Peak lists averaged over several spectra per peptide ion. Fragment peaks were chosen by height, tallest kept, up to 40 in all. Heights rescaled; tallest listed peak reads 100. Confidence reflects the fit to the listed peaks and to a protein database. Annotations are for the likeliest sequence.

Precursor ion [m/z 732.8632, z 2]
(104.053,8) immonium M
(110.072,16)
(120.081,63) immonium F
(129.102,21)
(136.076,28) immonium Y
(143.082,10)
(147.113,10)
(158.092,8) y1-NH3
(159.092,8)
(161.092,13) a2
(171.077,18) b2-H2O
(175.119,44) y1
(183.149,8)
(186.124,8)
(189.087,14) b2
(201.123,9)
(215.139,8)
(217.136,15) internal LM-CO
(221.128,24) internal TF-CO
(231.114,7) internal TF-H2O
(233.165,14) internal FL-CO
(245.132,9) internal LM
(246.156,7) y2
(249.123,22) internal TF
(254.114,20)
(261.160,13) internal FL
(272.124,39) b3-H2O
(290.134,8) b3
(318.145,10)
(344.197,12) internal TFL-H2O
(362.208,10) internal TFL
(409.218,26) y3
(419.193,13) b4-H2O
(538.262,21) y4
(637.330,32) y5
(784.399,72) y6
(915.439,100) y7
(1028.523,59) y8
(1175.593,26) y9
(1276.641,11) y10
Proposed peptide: TSTFLMFVEYAR
Probability: 99%
Other candidates: none
Formula: C68H101N15O19S | Calculated monoisotopic mass: 1463.7119 Da | Protein match: Transketolase 1 (tktA, P27302) | Residues: 431-442 | Order not fixed by the main ion series: T1-S2

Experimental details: The sample was obtained from Escherichia coli. Fragmentation was done with HCD.